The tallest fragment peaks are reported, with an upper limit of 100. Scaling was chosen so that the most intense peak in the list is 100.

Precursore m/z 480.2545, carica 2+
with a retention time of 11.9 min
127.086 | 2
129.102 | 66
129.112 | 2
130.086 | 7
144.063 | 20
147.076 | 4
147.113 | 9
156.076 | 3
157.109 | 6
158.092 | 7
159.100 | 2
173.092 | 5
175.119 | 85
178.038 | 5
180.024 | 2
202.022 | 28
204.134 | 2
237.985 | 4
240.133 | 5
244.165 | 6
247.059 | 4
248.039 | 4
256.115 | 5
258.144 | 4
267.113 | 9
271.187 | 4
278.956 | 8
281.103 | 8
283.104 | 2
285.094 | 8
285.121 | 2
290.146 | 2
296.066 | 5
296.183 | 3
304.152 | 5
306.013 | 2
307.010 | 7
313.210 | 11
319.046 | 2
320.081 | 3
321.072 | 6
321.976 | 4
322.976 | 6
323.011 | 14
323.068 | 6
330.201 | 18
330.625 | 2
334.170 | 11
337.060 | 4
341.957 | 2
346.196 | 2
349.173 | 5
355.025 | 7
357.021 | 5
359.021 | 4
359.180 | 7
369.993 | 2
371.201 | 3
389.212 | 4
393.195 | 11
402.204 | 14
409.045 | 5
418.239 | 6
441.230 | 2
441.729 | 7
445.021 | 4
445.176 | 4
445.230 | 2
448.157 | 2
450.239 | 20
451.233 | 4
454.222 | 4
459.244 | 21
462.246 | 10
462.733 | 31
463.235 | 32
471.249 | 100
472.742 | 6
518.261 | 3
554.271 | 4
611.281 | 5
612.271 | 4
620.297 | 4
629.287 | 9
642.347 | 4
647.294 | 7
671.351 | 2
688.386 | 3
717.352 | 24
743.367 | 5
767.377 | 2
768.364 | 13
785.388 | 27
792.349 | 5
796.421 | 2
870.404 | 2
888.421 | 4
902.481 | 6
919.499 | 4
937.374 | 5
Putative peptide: RREEVN(+0.98)R [secure, 99%]
Modifications: deamidation on N6 | Molecular formula: C37H66N16O14 | Theoretical neutral mass: 958.4944 Da | Error: +0.0 ppm | Bonds covered: 6 of 6 | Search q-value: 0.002 | From protein: Single-pass membrane and coiled-coil domain-containing protein 3 (SMCO3, A2RU48) | Organism: Homo sapiens | Precursor neutral mass: 958.494 Da | Stretches of unproven order: none
Peak annotations: a(1) 129.112, y(1)-H2O 157.109, y(1)-NH3 158.092, y(1) 175.119, y(2) 290.146, b(2)-NH3 296.183, b(2) 313.210, y(3)-H2O 371.201, y(3) 389.212, b(6)²⁺ 393.195, y(6)²⁺ 402.204, precursor-H2O²⁺ 471.249, y(4) 518.261, b(4)-NH3 554.271, y(5)-H2O 629.287, y(5) 647.294, b(6)-H2O 767.377, b(6)-NH3 768.364, b(6) 785.388

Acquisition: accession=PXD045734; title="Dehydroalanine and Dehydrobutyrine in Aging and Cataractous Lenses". Biological source: Homo sapiens. Experimental condition: material: lens fiber cells; extract: urea-insoluble fraction. Cleavage enzyme: trypsin. MS instrument: Q Exactive | fragmentation: HCD.